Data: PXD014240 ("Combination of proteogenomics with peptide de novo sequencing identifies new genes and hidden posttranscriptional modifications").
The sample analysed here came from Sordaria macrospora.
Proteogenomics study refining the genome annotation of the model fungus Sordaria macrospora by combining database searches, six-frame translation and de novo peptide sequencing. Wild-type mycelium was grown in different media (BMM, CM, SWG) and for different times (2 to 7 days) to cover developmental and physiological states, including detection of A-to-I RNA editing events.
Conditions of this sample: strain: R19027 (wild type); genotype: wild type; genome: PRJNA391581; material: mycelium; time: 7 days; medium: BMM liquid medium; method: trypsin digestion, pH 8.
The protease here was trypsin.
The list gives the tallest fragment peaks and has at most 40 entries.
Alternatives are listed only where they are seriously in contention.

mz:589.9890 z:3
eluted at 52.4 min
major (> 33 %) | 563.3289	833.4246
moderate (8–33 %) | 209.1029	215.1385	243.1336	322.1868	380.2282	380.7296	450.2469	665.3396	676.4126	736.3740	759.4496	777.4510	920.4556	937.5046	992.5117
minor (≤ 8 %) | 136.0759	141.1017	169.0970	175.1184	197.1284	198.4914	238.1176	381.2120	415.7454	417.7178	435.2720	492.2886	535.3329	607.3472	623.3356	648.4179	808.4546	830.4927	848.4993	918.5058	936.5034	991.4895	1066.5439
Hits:
#1 HAILGALTASPASQFGAR 99%
Formula: C78H126N24O23 | Calculated mass: 1766.9428 Da | Precursor mass error: +1.4 ppm | Intensity explained: 80% | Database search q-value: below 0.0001 | Measured neutral mass: 1766.945 Da | Residues whose order the peaks leave open: H1-A2, S13-Q14, F15-A17
Assignments: 175.1184 (y(1)), 450.2469 (y(4)), 665.3396 (y(6)), 736.3740 (y(7)), 833.4246 (y(8)), 920.4556 (y(9)), 991.4895 (y(10)), 209.1029 (b(2)), 322.1868 (b(3)), 435.2720 (b(4)), 492.2886 (b(5)), 563.3289 (b(6)), 676.4126 (b(7)), 777.4510 (b(8)), 848.4993 (b(9)), 759.4496 (b(8)-H2O), 380.2282 (b(8)-H2O++), 830.4927 (b(9)-H2O), 415.7454 (b(9)-H2O++), 535.3329 (a(6)), 648.4179 (a(7)), 141.1017 (int(PA-CO)), 169.0970 (int(PA)), 197.1284 (int(LT-H2O)), 215.1385 (int(LT))